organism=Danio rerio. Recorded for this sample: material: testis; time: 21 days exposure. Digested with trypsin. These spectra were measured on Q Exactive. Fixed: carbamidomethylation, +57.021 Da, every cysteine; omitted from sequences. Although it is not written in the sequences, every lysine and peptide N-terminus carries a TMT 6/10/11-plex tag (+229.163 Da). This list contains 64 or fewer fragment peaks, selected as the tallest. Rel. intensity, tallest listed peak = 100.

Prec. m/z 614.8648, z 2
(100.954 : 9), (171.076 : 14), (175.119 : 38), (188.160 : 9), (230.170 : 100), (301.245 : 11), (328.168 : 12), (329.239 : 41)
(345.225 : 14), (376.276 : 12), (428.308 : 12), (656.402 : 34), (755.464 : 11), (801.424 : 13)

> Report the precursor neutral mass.
1227.715 Da, the result of (m/z minus 1.00728) times 2.

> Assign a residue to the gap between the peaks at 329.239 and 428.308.
The two peaks differ by 99.069; this matches valine (V), residue mass 99.068.

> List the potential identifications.
  VVPMVEAVR, 0.99

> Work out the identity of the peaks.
{"175.119": "y1", "230.170": "cleaved tag", "301.245": "a1", "328.168": "int. VPM", "329.239": "b1", "345.225": "y3", "428.308": "b2", "656.402": "b4", "755.464": "b5", "801.424": "y7"}

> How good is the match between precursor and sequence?
The m/z should be 614.8679 in theory, so the error is -5.0 ppm.